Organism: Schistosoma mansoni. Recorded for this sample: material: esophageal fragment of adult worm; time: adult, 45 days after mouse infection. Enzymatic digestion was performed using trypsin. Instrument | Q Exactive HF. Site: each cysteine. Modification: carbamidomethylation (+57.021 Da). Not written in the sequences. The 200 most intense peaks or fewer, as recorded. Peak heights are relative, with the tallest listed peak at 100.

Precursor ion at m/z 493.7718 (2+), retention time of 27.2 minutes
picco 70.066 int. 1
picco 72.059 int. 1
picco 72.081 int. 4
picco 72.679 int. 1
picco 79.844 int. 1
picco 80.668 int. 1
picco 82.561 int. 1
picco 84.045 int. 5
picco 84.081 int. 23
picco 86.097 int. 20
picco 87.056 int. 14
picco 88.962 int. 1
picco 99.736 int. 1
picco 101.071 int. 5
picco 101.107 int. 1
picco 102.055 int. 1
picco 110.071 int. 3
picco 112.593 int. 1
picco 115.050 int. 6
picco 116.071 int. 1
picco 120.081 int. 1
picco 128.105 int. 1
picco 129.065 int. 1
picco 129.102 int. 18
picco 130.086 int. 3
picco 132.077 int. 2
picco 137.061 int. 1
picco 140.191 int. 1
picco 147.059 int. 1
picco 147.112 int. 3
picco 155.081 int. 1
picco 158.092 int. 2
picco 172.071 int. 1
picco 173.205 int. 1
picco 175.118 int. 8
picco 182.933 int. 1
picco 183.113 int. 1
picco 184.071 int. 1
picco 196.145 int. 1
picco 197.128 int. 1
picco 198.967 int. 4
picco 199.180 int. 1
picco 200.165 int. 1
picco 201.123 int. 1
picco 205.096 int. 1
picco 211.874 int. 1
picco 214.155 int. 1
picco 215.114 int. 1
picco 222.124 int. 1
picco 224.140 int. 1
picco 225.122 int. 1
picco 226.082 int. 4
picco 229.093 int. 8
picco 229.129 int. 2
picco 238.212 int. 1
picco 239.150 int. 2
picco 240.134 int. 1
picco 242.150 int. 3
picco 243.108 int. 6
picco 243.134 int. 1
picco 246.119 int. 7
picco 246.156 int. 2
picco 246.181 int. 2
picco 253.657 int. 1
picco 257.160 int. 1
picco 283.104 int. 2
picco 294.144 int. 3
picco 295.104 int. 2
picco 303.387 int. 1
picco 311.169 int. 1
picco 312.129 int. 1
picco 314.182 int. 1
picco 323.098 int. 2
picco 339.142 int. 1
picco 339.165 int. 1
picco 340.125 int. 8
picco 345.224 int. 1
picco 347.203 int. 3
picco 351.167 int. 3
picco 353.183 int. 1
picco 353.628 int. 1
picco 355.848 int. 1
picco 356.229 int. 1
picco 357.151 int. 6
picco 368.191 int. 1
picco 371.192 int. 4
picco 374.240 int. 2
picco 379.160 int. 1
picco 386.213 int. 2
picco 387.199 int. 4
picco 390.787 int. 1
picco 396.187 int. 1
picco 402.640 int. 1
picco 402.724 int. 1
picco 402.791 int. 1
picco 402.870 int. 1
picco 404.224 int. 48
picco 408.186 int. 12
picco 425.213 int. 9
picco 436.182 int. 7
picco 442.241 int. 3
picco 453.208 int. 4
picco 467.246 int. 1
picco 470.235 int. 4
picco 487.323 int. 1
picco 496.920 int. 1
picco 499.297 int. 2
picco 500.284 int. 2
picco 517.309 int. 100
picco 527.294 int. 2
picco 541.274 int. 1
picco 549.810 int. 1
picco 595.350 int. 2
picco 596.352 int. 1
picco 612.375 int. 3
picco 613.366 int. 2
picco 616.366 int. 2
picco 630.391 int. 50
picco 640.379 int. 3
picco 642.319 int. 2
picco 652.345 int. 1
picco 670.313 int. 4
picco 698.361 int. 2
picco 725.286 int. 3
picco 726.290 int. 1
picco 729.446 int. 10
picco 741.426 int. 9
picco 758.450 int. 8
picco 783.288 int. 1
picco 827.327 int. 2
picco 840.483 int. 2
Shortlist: {"GGNQIIGTAR": 0.99}
Formula: C40H71N15O14
Error: -1.5 ppm
Intensity explained: 62%
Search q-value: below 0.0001
Protein: Tr-type G domain-containing protein (A0A5K4F8X9)
Species: Schistosoma mansoni
Precursor neutral mass: 985.529 Da
Residues the ladder does not order: none
Fragment ions: y5 at 517.309; y6 at 630.391; y4 at 404.224; immonium L/I at 86.097; a2 at 87.056; y7-NH3 at 741.426; y1 at 175.118; y7 at 758.450; b4-NH3 at 340.125; b3 at 229.093; b2 at 115.050; b4 at 357.151; int NQ at 243.108; immonium Q at 101.071; immonium Q-NH3 at 84.045; y4-NH3 at 387.199; b5 at 470.235; b5-NH3 at 453.208; y6-H2O at 612.375; y3 at 347.203; int QI at 242.150; a5 at 442.241; y2 at 246.156; y5-NH3 at 500.284; y6-NH3 at 613.366; y5-H2O at 499.297; y1-NH3 at 158.092; y4-H2O at 386.213; y2-NH3 at 229.129; int GN at 172.071; int NQ-CO at 215.114; b4-H2O at 339.142; int QI-CO at 214.155
Probably co-isolated: KQLEIQVK/2 at m/z 493.30, with y1 at 147.112; y2 at 246.181; b2 at 257.160; y3 at 374.240; y4 at 487.323; y5 at 616.366; y6 at 729.446